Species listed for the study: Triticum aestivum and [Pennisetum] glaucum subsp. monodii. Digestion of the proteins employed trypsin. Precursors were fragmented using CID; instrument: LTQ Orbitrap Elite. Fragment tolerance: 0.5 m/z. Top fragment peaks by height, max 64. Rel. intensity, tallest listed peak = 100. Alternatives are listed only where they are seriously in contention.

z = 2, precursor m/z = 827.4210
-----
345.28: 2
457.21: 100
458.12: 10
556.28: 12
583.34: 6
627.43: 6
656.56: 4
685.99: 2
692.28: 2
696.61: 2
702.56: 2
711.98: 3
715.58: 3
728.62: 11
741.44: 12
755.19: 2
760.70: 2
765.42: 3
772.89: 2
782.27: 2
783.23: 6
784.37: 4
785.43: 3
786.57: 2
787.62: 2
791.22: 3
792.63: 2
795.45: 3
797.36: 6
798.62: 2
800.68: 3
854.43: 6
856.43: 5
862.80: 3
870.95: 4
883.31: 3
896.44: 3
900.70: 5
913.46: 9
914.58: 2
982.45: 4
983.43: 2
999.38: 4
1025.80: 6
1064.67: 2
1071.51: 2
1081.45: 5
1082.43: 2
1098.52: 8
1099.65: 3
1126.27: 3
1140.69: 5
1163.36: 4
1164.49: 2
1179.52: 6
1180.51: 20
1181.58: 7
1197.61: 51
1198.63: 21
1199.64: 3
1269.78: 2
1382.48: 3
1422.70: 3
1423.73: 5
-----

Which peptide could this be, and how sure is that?
#1 VVWEDGNLNAVPGAGR	99%

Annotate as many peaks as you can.
* 457.21 = y5
* 1197.61 = b11
* 1198.63 = b11 13C
* 1180.51 = b11-NH3
* 741.44 = y8
* 556.28 = y6
* 728.62 = y14^2
* 458.12 = y5 13C
* 913.46 = b8
* 1098.52 = b10
* 1181.58 = b11-NH3 13C
* 854.43 = y9
* 627.43 = y7
* 783.23 = b7-NH3
* 1179.52 = b11-H2O
* 1081.45 = b10-NH3
* 1140.69 = y12
* 784.37 = b7-NH3 13C
* 1422.70 = b14
* 1099.65 = b10 13C
* 896.44 = b8-NH3
* 1082.43 = b10-NH3 13C
* 1269.78 = y13
* 782.27 = b7-H2O
* 914.58 = b8 13C

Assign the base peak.
Assignment for m/z 457.21: y5, i.e. the last 5 residues (PGAGR), charge 1+.

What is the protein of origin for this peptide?
dihydropyrimidinase (LOC123062351, A0A3B6EP93, Triticum aestivum), residues 484 to 499 (not unique: other genes encoding it, 2).

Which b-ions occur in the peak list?
b8, b10, b11 and b14.